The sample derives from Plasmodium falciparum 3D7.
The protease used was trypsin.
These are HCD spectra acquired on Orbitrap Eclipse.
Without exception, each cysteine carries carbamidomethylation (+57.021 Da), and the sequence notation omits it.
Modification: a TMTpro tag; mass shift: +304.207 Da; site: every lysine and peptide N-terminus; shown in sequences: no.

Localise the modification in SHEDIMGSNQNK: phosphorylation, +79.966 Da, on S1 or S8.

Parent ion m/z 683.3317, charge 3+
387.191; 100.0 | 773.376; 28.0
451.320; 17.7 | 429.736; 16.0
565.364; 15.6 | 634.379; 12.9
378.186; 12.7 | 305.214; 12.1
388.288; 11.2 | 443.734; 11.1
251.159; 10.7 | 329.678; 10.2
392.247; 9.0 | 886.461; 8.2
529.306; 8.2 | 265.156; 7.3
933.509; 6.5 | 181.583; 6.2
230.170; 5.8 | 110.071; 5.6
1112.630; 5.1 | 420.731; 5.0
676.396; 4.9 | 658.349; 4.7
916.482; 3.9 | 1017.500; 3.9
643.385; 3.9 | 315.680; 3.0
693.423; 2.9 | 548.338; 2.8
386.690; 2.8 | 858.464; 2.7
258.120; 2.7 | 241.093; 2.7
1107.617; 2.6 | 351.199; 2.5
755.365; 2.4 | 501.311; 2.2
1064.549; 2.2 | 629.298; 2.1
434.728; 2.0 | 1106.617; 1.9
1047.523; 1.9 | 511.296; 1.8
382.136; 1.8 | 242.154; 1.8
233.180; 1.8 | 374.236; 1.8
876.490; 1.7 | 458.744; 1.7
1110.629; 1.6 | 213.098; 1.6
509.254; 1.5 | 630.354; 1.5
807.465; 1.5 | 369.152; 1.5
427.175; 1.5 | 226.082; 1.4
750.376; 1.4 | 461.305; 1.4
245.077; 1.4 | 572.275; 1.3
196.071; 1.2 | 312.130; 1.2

Agreement with b4 2+ at 387.191, b5 2+ at 443.734 and b4 at 773.376 is found for S8 but not for S1. The site is S8: SHEDIMGS[Phospho]NQNK.

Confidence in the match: 0.99
Ion assignments: y1 451.320, y2 565.364, y3 693.423, y4 807.465, b1 392.247, b2 529.306, b2 2+ 265.156, b3 658.349, b3 2+ 329.678, b4 773.376, b4 2+ 387.191, b5 886.461, b5 2+ 443.734, b6 1017.500, b6 2+ 509.254, y2-NH3 548.338, y3-NH3 676.396, y5-H3PO4 876.490, y6-H3PO4 933.509, y7-H3PO4 1064.549, b2-H2O 511.296, b4-H2O 755.365, b4-H2O 2+ 378.186, b5-H2O 2+ 434.728, b8-H3PO4 2+ 572.275, b9-H3PO4 2+ 629.298, a2 501.311, a3 630.354, a5 858.464, int. ED 245.077, int. HED 382.136, H immonium 110.071, cleaved tag 305.214